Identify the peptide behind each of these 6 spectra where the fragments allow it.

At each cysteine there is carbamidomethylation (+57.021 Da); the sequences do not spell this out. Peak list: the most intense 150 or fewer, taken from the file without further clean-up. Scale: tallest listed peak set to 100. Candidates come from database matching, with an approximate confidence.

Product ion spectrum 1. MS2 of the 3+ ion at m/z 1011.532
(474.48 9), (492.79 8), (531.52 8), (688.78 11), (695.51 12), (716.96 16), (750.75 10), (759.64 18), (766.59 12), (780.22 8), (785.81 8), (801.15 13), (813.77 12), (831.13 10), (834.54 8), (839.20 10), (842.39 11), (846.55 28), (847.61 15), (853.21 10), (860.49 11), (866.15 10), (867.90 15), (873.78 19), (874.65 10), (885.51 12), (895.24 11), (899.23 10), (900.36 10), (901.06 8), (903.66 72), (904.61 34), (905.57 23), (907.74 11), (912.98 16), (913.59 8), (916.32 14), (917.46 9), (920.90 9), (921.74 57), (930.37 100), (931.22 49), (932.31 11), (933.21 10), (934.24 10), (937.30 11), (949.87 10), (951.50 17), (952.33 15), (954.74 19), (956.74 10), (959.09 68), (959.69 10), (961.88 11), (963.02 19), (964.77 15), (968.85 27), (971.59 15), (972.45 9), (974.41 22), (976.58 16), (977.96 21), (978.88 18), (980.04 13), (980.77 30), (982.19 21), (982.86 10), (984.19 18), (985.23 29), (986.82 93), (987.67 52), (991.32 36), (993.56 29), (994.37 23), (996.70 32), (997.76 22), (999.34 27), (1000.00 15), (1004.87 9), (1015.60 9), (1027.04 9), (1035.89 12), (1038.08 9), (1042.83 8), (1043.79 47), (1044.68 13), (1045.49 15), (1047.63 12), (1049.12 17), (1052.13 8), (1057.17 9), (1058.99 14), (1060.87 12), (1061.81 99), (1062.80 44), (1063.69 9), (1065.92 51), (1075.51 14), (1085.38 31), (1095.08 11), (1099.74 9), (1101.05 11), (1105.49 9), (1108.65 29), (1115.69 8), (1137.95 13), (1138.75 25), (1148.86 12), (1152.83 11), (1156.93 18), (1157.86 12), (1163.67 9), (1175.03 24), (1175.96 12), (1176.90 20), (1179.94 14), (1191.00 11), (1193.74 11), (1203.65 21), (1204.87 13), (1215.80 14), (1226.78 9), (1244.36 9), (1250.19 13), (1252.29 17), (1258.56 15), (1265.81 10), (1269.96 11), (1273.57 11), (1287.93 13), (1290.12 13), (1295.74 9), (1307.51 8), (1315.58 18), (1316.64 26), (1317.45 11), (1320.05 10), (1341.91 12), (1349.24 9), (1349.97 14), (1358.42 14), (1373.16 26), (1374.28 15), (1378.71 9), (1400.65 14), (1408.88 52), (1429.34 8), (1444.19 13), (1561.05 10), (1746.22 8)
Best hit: GAYILSDNSSGNKPDLILIGTGSEVEIAAK (firm, 99%)
Intensity explained: 30%; Bonds covered: 12 of 29
Peak identities:
y5 531.52
y7 759.64
b8 834.54
y8 846.55
y8 isotope 847.61
b17++ 873.78
y9 903.66
y9 isotope 904.61
b9 921.74
b18++ 930.37
b19++ 986.82
y11 1061.81
y11 isotope 1062.80
b21++ 1065.92
b22-H2O++ 1085.38
b23++ 1137.95
y12 1175.03
y12 isotope 1175.96
y25++ 1258.56
y13 1287.93
b26++ 1316.64
b27++ 1373.16
b29++ or y28-H2O++ 1444.19
b17 1746.22

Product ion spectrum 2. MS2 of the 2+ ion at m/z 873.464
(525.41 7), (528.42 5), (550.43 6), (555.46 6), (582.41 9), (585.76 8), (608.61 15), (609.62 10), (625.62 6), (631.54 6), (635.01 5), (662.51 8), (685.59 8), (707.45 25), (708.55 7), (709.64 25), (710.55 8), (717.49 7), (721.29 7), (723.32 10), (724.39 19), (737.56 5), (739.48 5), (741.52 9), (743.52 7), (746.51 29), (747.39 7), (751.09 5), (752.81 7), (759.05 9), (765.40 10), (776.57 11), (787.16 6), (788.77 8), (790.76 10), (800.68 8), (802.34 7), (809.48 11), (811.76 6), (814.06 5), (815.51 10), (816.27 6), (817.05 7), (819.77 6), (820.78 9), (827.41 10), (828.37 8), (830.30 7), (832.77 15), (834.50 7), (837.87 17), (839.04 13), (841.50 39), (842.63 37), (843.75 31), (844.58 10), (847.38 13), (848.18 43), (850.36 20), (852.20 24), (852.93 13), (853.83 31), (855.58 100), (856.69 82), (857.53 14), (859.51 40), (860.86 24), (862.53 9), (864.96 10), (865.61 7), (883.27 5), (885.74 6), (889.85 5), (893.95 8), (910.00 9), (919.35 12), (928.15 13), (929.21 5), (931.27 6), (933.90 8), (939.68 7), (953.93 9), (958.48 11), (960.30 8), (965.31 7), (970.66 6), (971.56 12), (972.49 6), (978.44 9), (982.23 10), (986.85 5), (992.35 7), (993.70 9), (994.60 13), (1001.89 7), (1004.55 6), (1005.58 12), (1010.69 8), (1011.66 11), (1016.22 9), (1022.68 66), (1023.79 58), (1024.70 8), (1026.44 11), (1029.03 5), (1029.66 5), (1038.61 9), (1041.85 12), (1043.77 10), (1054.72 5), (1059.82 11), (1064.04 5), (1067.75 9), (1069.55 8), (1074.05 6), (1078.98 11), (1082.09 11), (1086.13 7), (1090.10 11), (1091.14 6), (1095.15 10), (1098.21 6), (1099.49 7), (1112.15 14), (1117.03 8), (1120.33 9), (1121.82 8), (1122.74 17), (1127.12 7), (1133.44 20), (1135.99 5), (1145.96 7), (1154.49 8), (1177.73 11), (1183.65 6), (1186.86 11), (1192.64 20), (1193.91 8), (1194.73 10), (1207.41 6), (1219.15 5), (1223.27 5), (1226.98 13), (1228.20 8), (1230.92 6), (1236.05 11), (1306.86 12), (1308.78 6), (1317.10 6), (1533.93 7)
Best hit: LVNLNAVYLDNNDIR (firm, 99%)
Intensity explained: 14%; Bonds covered: 7 of 14; Source protein: Uncharacterized protein (SELMODRAFT_120629, D8SMU1)
Peak identities:
y5 631.54
b7-NH3 707.45
b7-NH3 isotope 708.55
b7 724.39
y6 746.51
y6 isotope 747.39
y7 859.51
y8-H2O 1004.55
y8-NH3 1005.58
y8 1022.68
y10 1192.64
y11 1306.86
y13 1533.93

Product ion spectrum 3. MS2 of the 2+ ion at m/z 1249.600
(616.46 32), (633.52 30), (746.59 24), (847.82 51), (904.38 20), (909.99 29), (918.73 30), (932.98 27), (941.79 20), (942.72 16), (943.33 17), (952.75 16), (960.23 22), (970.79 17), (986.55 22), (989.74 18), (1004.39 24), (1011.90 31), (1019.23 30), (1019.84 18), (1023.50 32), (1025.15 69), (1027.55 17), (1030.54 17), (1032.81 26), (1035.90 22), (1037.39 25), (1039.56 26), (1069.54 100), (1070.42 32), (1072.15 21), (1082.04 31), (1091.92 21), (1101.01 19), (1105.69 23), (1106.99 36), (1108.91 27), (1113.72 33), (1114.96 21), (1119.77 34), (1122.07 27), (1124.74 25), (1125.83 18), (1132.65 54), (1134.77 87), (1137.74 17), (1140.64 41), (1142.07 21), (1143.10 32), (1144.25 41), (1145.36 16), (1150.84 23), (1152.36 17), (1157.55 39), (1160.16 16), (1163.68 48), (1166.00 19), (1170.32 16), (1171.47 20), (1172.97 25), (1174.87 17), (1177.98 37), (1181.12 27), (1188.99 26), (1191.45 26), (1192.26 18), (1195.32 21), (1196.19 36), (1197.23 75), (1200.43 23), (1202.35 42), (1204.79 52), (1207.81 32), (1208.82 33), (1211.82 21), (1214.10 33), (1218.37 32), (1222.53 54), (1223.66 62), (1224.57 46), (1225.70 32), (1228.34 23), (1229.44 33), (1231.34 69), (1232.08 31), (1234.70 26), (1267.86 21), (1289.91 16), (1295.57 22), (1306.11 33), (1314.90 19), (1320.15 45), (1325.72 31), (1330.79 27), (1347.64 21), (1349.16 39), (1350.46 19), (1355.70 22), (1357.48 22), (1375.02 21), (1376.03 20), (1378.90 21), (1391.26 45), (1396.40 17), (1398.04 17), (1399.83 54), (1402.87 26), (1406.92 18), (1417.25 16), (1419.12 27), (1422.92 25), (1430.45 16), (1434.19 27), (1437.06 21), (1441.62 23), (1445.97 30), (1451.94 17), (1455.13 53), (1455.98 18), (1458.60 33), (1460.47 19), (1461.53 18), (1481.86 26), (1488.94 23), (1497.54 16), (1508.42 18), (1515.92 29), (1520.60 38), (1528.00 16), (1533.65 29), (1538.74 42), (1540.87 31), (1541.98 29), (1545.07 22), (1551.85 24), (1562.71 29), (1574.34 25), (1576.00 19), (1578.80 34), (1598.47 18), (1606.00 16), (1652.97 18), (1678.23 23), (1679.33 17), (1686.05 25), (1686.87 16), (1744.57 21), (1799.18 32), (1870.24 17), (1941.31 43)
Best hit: NAWSVAAIM[Oxidation]SAIM[Oxidation]TTATIQDNEK (good, 90%)
Intensity explained: 9%; Bonds covered: 12 of 22; Source protein: Uncharacterized protein (SELMODRAFT_443286, D8S074)
Peak identities:
y5 633.52
y6 746.59
y8 918.73
y9 or a10 1019.84
b10-NH3 1030.54
y21++ 1157.55
y11 1267.86
b13 1378.90
y13 1451.94
y14 1538.74
y15 1686.05
y15 isotope 1686.87
y16 1799.18
y17 1870.24
y18 1941.31

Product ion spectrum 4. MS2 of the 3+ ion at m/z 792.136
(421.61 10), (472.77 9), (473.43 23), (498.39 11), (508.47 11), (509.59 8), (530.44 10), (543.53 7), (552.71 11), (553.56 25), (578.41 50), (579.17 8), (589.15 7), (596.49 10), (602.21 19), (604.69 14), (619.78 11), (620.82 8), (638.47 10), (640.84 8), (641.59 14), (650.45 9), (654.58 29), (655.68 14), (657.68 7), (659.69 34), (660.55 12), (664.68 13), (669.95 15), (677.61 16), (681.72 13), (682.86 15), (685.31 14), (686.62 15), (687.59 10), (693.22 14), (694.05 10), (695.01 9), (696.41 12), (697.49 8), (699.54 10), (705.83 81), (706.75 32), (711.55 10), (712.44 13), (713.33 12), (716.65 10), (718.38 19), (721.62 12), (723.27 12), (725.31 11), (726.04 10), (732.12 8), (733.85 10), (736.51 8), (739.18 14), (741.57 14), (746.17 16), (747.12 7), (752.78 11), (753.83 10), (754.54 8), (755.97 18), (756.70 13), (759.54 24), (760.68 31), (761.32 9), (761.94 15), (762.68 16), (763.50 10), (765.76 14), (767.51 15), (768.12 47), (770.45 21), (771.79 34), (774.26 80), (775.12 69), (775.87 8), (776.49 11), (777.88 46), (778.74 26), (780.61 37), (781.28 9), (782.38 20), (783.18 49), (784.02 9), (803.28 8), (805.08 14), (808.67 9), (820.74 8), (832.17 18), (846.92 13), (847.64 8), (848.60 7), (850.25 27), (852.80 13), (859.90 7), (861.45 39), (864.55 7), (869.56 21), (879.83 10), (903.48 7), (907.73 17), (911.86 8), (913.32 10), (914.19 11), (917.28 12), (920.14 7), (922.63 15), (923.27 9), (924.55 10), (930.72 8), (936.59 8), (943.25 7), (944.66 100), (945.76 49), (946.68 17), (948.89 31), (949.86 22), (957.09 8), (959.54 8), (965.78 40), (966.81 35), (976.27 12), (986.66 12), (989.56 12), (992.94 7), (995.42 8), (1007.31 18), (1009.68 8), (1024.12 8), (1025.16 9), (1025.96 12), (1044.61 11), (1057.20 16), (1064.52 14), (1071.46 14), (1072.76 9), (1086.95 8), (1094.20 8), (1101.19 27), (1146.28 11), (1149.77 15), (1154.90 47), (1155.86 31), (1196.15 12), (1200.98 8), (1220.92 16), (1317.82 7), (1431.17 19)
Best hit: LVILNTPLTPSAPLPGLFNQLR (good, 90%)
Intensity explained: 23%; Bonds covered: 10 of 21
Peak identities:
y4 530.44
b5 553.56
b6 654.58
b6 isotope 655.68
b13++ 659.69
y5 677.61
y13++ 705.83
y7 847.64
y16++ 861.45
y17++ 911.86
b18++ 923.27
y8 944.66
y8 isotope 945.76
b9 965.78
b11 1149.77
y10 1154.90
y10 isotope 1155.86
b12 1220.92
b13 1317.82

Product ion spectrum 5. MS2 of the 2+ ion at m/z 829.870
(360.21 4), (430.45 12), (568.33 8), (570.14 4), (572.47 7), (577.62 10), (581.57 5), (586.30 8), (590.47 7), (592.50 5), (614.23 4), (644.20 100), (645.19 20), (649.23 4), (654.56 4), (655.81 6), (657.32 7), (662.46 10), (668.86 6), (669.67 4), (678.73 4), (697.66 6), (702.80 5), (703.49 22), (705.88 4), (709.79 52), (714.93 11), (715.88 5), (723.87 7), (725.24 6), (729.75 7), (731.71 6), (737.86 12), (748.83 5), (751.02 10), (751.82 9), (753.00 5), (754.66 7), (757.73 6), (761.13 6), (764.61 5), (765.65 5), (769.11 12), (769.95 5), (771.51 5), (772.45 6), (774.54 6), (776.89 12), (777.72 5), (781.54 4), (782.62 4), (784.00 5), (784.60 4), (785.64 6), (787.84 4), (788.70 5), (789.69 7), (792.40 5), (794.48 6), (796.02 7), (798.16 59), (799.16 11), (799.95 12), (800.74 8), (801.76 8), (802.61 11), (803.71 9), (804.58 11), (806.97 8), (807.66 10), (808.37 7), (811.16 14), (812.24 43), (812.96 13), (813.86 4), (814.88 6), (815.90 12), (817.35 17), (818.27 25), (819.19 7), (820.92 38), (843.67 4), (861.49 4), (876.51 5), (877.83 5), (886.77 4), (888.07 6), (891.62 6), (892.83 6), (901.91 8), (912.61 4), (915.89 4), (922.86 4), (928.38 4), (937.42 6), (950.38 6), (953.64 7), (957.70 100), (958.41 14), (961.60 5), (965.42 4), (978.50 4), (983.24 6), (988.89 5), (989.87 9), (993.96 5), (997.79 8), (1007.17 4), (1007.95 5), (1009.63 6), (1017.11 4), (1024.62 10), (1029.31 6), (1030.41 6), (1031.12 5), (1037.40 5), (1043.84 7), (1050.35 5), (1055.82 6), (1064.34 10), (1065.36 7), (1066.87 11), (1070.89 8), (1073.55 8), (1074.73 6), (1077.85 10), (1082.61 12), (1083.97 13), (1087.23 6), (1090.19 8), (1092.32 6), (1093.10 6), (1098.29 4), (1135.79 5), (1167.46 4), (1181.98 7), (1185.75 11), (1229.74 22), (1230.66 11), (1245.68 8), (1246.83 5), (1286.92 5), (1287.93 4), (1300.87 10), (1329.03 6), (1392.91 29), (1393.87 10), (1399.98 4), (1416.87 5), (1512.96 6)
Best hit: HEFGDM[Oxidation]YWFPSVK (good, 90%)
Intensity explained: 12%; Bonds covered: 6 of 12; Source protein: L-gulonolactone oxidase (SELMODRAFT_97935, D8RNQ7)
Peak identities:
y4 430.45
b5-H2O 568.33
y5 577.62
b5 586.30
precursor-H2O++ 820.92
b8 1082.61
b9 1229.74
b9 isotope 1230.66
y10 1245.68
y10 isotope 1246.83
y11 1392.91
y11 isotope 1393.87
b12 1512.96

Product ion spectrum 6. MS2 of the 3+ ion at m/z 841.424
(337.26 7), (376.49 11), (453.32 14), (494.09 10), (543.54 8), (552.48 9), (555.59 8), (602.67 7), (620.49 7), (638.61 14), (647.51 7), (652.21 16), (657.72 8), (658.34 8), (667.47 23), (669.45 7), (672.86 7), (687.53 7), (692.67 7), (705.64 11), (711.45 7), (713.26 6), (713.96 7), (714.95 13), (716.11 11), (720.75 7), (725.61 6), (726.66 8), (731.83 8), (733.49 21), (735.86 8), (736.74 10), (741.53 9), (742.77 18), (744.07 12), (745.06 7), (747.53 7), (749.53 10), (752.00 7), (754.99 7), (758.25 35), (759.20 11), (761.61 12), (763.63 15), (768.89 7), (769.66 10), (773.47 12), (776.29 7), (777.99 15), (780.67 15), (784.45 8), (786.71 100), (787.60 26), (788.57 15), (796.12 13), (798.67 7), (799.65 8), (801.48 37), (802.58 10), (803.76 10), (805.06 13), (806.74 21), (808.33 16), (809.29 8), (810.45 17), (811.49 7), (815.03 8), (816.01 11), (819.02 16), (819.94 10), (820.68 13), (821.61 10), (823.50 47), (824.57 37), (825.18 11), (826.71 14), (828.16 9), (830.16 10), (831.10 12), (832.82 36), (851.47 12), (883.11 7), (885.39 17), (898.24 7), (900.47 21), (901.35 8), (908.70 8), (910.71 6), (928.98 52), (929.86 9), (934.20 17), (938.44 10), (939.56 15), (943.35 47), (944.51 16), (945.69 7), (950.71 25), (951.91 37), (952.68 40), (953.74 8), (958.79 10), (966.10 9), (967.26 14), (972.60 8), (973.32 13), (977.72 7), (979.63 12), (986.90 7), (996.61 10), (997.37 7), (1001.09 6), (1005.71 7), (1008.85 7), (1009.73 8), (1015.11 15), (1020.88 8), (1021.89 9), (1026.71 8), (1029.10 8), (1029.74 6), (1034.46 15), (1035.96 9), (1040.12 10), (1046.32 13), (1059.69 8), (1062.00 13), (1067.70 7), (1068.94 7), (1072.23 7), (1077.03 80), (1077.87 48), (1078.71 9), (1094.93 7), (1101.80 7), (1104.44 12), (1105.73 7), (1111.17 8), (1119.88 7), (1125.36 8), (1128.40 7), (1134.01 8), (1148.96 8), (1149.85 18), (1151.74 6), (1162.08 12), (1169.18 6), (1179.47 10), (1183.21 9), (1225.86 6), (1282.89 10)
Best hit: ELQPGLSLLGPVDEM[Oxidation]FIDVYDR (fair, 80%); alternatively anything else (speculative, 20%)
Peak identities:
y3 453.32
y4 552.48
y5 667.47
y12++ 758.25
y13++ 786.71
b17++ 928.98
y16++ 943.35
y19++ 1077.03
b11 1105.73

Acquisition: Taxonomy: Selaginella moellendorffii. The digesting enzyme was trypsin. These spectra were measured on Orbitrap Fusion Lumos. Fragments were measured at unit resolution, so match them within 0.5 m/z.